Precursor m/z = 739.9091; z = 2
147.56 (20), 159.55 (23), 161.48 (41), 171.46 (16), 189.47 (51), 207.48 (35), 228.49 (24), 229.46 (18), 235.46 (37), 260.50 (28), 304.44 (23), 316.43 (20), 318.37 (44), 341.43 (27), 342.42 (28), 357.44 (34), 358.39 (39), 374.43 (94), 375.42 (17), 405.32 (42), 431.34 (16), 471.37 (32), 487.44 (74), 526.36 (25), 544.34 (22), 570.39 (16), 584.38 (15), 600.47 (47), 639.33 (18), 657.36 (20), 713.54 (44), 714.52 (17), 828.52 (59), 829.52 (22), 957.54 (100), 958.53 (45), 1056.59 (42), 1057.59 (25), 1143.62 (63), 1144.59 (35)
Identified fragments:
260.50  y2 +LK
374.43  y3 +N
487.44  y4 +I
600.47  y5 +L
713.54  y6 +L
357.44  y6^2
828.52  y7 +D
957.54  y8 +E
1056.59  y9 +V
1143.62  y10 +S
405.32  b4-18
375.42  y3+i
714.52  y6+i
829.52  y7+i
958.53  y8+i
1057.59  y9+i
1144.59  y10+i
Suggested sequence: TSFSVEDLLINLK
How sure: 99%
Molecular formula: C67H111N15O22
Theoretical neutral mass: 1477.8028 Da
Precursor error: +0.6 ppm
Share of listed intensity explained: 56%
Bond coverage: 9 of 12
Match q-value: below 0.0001
Protein: Large ribosomal subunit protein uL1 (rplA, Q119S7)
Position in protein: 178-190
Organism: Trichodesmium erythraeum
Measured neutral mass: 1477.804 Da
Order not shown by the fragments: T1-F3, L12-K13

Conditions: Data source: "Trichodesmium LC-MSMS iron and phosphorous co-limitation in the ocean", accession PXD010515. The sample was sourced from Trichodesmium erythraeum IMS101. Sample details: strain: IMS101. Protease: trypsin. The experiment used Orbitrap Fusion as its mass spectrometer. Low-resolution MS/MS; allow 0.5 m/z on fragment masses.